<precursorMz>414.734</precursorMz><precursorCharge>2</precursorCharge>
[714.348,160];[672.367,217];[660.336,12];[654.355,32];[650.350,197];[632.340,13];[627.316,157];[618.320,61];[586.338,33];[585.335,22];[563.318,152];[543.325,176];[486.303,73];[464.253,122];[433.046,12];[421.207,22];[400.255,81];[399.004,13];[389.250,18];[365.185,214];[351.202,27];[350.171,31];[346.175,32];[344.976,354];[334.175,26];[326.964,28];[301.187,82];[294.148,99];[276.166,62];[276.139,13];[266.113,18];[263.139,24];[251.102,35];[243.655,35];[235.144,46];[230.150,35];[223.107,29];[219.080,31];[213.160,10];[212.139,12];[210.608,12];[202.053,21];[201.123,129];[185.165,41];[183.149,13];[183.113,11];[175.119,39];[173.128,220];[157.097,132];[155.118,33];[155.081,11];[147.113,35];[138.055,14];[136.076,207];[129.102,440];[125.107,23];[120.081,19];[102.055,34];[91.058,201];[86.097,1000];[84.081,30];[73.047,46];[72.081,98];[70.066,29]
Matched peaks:
* 86.097 = imm(L/I)
* 129.102 = a2
* 672.367 = y6
* 543.325 = y5
* 157.097 = b2
* 72.081 = imm(V)
* 486.303 = y4
* 276.166 = y2
* 235.144 = y4-NH3++
* 175.119 = y1
* 243.655 = y4++
* 102.055 = imm(E)
* 70.066 = imm(P)
* 389.250 = y3
* 155.081 = internal GP
Assignment: GVEGPITR
Confidence: confident
Mods: none
Chemical formula: C35H61N11O12
Monoisotopic mass: 827.4501 Da
Intensity explained: 43%
Cleavages seen: 6 of 7
Species: Nitrososphaera viennensis
Observed mass: 827.453 Da

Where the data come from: Species sampled: Nitrososphaera viennensis EN76. Sample details: strain: EN76; material: membrane fraction; medium: freshwater medium with ammonium chloride and pyruvate; setting: continuous bioreactor culture; extract: n-dodecyl-beta-D-maltoside solubilised membrane proteins, gel bands. The enzyme used for digestion was trypsin. Spectrometer: Q Exactive HF. Fragments with a clear isotope pattern were recalculated as singly charged ions.